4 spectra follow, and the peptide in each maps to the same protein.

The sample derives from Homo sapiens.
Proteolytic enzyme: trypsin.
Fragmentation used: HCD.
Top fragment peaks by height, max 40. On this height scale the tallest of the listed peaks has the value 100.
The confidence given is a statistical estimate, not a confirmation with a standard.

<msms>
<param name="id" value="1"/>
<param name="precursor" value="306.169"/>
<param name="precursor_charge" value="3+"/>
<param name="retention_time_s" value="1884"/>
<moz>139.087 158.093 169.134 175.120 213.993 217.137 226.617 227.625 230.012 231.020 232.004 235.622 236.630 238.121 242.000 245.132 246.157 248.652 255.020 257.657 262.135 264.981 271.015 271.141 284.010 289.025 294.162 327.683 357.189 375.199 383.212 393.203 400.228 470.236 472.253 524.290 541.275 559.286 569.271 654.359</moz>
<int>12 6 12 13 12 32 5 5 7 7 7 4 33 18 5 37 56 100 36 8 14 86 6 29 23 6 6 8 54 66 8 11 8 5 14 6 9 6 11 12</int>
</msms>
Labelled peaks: {"y1": 175.120, "y2": 246.157, "y3": 375.199, "y4": 472.253, "y4 2+": 236.630, "y5": 559.286, "b2": 245.132, "y1-NH3": 158.093, "y3-H2O": 357.189, "y4-H2O 2+": 227.625, "y5-H2O": 541.275, "y5-H2O 2+": 271.141, "y6-H2O": 654.359, "y6-H2O 2+": 327.683, "y7-H2O 2+": 393.203, "b5-H2O": 524.290, "a2": 217.137}
Top candidate: IMLSPEAR (0.99)

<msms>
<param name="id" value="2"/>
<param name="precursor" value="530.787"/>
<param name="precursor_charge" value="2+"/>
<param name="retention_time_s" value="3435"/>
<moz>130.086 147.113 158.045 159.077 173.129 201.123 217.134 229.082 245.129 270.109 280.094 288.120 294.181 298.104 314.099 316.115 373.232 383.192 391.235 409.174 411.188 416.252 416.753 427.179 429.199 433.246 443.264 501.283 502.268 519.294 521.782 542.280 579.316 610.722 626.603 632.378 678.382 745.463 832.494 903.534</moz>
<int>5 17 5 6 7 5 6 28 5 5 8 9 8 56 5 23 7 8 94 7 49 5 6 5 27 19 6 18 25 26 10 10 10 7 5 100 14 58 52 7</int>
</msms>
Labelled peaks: {"y1": 147.113, "y2": 294.181, "y3": 391.235, "y4": 519.294, "y5": 632.378, "y6": 745.463, "y6 2+": 373.232, "y7": 832.494, "y7 2+": 416.753, "y8": 903.534, "b1": 158.045, "b2": 229.082, "b3": 316.115, "b4": 429.199, "b5": 542.280, "y1-NH3": 130.086, "y4-H2O": 501.283, "y4-NH3": 502.268, "y8-H2O 2+": 443.264, "b3-H2O": 298.104, "b4-H2O": 411.188, "a3": 288.120, "p-H2O 2+": 521.782, "int. AS": 159.077, "int. SL-CO": 173.129, "int. SL": 201.123, "int. PF-CO": 217.134, "int. PF": 245.129}
Top candidate: [Acetyl]-DASLLQPFK (0.99)

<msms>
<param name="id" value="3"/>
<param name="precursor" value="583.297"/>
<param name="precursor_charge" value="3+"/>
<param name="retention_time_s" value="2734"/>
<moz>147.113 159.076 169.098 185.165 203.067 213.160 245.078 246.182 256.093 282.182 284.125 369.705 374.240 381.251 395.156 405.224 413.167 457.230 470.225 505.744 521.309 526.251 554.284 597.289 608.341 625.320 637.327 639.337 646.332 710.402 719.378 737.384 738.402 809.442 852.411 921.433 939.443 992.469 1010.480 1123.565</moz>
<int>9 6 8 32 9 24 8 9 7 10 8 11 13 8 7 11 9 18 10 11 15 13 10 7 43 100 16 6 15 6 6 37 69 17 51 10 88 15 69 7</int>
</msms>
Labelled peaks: {"y1": 147.113, "y2": 246.182, "y4": 374.240, "y5": 521.309, "y6": 608.341, "y7": 737.384, "y8": 852.411, "y9": 939.443, "y9 2+": 470.225, "y10": 1010.480, "y10 2+": 505.744, "y11": 1123.565, "y13 2+": 646.332, "b2": 213.160, "b4": 457.230, "b5": 554.284, "b6": 625.320, "b7": 738.402, "b8": 809.442, "y7-H2O": 719.378, "y9-H2O": 921.433, "y10-H2O": 992.469, "y13-H2O 2+": 637.327, "a2": 185.165, "int. AS": 159.076, "int. PA": 169.098, "int. SD": 203.067, "int. ED": 245.078, "int. PAI": 282.182, "int. DPA": 284.125, "int. EDPA": 413.167}
Top candidate: VLEDPAIASDESFGAVK (0.99)

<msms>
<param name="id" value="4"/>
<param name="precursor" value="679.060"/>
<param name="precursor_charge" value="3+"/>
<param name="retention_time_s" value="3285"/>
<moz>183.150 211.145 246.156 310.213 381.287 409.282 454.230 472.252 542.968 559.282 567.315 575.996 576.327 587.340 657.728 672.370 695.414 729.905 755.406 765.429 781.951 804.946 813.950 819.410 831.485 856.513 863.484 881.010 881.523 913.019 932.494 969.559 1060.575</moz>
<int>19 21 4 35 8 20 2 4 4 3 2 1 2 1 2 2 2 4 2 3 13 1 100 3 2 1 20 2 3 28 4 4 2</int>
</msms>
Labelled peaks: {"y2": 246.156, "y4": 472.252, "y5": 559.282, "y6": 672.370, "y7": 819.410, "y8": 932.494, "y9": 1060.575, "y10 2+": 587.340, "y13 2+": 729.905, "y14 2+": 765.429, "y15 2+": 813.950, "y16 2+": 863.484, "y16 3+": 575.996, "y17 2+": 913.019, "y18 2+": 969.559, "b2": 211.145, "b3": 310.213, "b4": 409.282, "y7-CH4SO": 755.406, "y15-CH4SO 2+": 781.951, "y15-H2O 2+": 804.946, "y16-CH4SO 2+": 831.485, "a2": 183.150, "a4": 381.287, "p-CH4SO 3+": 657.728, "int. PAGVE": 454.230, "int. PAGVEL": 567.315, "y16 3+ iso1": 576.327}
Top candidate: PIVVPAGVELKIM[Oxidation]LSPEAR (0.99)

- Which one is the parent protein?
  NAD kinase (NADK, O95544).

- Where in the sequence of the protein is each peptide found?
  DASLLQPFK (115-123), VLEDPAIASDESFGAVK (142-158), PIVVPAGVELKIMLSPEAR (357-375), IMLSPEAR (368-375).

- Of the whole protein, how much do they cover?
  That is 45 of 446 residues, so 10%.